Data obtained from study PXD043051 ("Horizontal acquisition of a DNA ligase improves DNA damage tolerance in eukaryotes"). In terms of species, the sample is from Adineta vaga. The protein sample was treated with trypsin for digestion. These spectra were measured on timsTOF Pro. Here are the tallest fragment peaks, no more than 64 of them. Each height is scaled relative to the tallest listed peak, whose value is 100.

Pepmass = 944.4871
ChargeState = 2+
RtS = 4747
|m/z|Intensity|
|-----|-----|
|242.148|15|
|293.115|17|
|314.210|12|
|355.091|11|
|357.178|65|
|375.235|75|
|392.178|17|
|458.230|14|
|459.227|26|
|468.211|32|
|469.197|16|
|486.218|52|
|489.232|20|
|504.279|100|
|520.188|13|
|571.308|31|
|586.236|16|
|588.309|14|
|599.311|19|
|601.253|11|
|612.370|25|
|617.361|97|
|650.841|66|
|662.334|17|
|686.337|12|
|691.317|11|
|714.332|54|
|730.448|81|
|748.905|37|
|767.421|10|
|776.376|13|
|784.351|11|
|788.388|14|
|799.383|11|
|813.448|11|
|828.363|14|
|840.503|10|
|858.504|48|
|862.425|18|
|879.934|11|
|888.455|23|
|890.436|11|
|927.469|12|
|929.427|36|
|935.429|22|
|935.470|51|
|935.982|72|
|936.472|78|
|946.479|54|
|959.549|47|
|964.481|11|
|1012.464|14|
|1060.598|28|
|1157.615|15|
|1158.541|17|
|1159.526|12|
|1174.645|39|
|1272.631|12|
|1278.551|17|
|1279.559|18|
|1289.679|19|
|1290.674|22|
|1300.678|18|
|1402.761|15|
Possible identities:
1. LQDELDNTTQLLESIR [99%]
Precursor mass error: +0.6 ppm | Explained intensity: 61% | Bond coverage: 12 of 15 | Measured neutral mass: 1886.960 Da | Stretches of unproven order: L1-Q2, S14-R16
Annotation: y4 = 504.279, y5 = 617.361, y6 = 730.448, y3 = 375.235, precursor-NH3(2+) = 935.982, b3 = 357.178, b6 = 714.332, b4 = 486.218, precursor-H2O(2+) = 935.470, y7 = 858.504, y8 = 959.549, y10 = 1174.645, b8 = 929.427, b4-H2O = 468.211, a5 = 571.308, y9 = 1060.598, y11 13C = 1290.674, y11 = 1289.679, b5 = 599.311, b10 = 1158.541, b4-NH3 = 469.197, y12 = 1402.761, b2 = 242.148, y10-NH3 = 1157.615, b7 = 828.363, b9-H2O = 1012.464, a6 = 686.337, y11-NH3 = 1272.631, y7-H2O = 840.503
Apparently also in the isolation window: SLLANISNMNNNFFYK, charge 2, m/z 945.47; its peaks: b3 = 314.210, b6 = 612.370, b8 = 813.448, y10 = 1278.551